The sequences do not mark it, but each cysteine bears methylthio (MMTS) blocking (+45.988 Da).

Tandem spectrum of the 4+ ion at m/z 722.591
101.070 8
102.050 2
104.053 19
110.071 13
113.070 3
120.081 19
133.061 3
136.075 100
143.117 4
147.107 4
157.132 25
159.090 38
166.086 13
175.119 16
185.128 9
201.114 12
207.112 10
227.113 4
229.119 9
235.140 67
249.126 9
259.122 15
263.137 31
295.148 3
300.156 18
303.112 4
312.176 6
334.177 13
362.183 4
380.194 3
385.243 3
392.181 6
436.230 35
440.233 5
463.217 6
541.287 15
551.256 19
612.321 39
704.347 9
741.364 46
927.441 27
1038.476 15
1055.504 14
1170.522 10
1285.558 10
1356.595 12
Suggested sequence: VYAIDLYLEHQWADDQWEATQHR (prob. 0.99)
Modifications: none; Explained intensity: 75%; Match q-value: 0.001; Observed mass: 2886.335 Da; Order not fixed by the main ion series: V1-Y2, I4-W12
Identified fragments:
  101.070 immonium Q
  110.071 immonium H
  136.075 immonium Y
  157.132 int AI-CO
  159.090 immonium W
  175.119 y1
  185.128 int AI
  229.119 int ID
  235.140 a2
  263.137 b2
  295.148 y2-NH3
  300.156 int AID
  312.176 y2
  334.177 b3
  362.183 y6-H2O(2+)
  380.194 int LEH
  392.181 int DLY
  440.233 y3
  463.217 int YAID
  541.287 y4
  612.321 y5
  741.364 y6
  927.441 y7
  1038.476 y8-NH3
  1055.504 y8
  1170.522 y9
  1285.558 y10
  1356.595 y11

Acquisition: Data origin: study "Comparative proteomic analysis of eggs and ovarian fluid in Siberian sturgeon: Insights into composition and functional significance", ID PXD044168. The analysed material came from Acipenser baerii. Comparative proteomic study of eggs and ovarian fluid collected from the same five hormonally stimulated Siberian sturgeon females in the spawning season. The aim was to characterise the protein composition of both materials and identify differentially abundant proteins and their functions. The digest was prepared with trypsin. Which instrument? Orbitrap Exploris 480.